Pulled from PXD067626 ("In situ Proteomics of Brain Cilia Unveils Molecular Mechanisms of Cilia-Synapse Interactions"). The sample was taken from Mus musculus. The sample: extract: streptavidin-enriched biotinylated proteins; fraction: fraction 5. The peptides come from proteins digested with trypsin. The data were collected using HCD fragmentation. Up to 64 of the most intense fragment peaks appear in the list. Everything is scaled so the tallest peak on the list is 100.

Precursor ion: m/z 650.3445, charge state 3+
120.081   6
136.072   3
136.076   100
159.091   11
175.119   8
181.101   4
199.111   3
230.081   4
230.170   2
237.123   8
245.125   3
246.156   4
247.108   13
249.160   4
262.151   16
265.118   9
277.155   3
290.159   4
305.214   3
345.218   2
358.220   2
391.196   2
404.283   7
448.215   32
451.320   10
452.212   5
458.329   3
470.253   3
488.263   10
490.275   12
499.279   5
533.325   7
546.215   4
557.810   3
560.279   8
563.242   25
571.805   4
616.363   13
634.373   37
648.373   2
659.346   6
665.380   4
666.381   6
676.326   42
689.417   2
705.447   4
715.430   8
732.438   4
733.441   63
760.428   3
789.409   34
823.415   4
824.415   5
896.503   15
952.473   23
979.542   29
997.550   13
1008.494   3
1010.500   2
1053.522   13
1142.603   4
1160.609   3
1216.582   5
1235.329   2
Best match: [TMTpro]-VETVYTYLLDGESR
Probability: 0.99
Formula: C81[13C]7H138N18[15N]2O29; Calculated mass: 1948.0114 Da; Bonds covered: 13 of 13; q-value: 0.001; Residues the ladder does not order: none
Assignments: {"y(1)": 175.119, "y(2)": 262.151, "y(3)": 391.196, "y(4)": 448.215, "y(5)": 563.242, "y(6)": 676.326, "y(7)": 789.409, "y(8)": 952.473, "y(9)": 1053.522, "y(10)": 1216.582, "b(1)": 404.283, "b(2)": 533.325, "b(3)": 634.373, "b(4)": 733.441, "b(5)": 896.503, "b(6)": 997.550, "b(7)": 1160.609, "y(2)-NH3": 245.125, "y(5)-NH3": 546.215, "b(3)-H2O": 616.363, "b(4)-H2O": 715.430, "b(6)-H2O": 979.542, "b(7)-H2O": 1142.603, "a(4)": 705.447, "internal-YT-CO": 237.123, "internal-YT-H2O": 247.108, "internal-YL-CO": 249.160, "internal-YT": 265.118, "internal-YL": 277.155, "immonium Y": 136.076, "intact tag": 305.214}